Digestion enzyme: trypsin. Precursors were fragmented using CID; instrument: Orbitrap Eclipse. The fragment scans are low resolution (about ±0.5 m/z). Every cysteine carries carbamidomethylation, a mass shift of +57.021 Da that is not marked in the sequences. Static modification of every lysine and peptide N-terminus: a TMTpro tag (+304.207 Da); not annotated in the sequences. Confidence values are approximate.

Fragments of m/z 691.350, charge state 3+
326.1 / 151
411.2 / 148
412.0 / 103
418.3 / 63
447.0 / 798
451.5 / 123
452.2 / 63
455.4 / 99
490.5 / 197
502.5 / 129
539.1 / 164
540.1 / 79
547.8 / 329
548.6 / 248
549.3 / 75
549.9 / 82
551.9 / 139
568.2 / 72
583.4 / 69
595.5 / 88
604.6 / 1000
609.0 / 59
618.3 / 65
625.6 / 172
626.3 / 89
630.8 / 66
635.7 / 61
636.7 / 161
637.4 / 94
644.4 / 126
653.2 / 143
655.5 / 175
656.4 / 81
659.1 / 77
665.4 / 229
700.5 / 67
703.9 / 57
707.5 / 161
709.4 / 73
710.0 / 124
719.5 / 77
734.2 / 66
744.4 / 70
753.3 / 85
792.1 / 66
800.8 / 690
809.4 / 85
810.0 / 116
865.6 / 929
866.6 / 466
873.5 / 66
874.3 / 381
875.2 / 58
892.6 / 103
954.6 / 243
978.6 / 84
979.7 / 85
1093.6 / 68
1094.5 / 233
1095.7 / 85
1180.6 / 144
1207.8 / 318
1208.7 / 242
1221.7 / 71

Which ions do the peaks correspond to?
y(2) +CF at 326.1, y(3) +E at 455.4, y(4) +I at 568.2, y(5) +S at 655.5, y(7) +PL at 865.6, y(8) +L at 978.6, y(9) +D at 1093.6, y(10) +S at 1180.6, b(1) +L at 418.3, b(2) +M at 549.3, b(4) +SA at 707.5, b(6) +NA at 892.6, b(6)++ at 447.0, b(7) +S at 979.7, b(8) +D at 1094.5, b(8)++ at 547.8, b(9) +L at 1207.8, b(9)++ at 604.6, b(10)++ +P at 653.2, b(11)++ +L at 709.4, b(12)++ +S at 753.3, b(13)++ +I at 809.4, b(14)++ +E at 874.3, y(5)-H2O at 637.4, b(3)-H2O at 618.3, b(8)-H2O++ at 539.1, b(9)-H2O++ at 595.5, b(11)-H2O++ at 700.5, b(13)-H2O++ at 800.8, y(5) iso1 at 656.4, y(7) iso1 at 866.6, b(8) iso1 at 1095.7, b(9) iso1 at 1208.7

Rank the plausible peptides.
{"LMSANASDLPLSIECF": 0.99}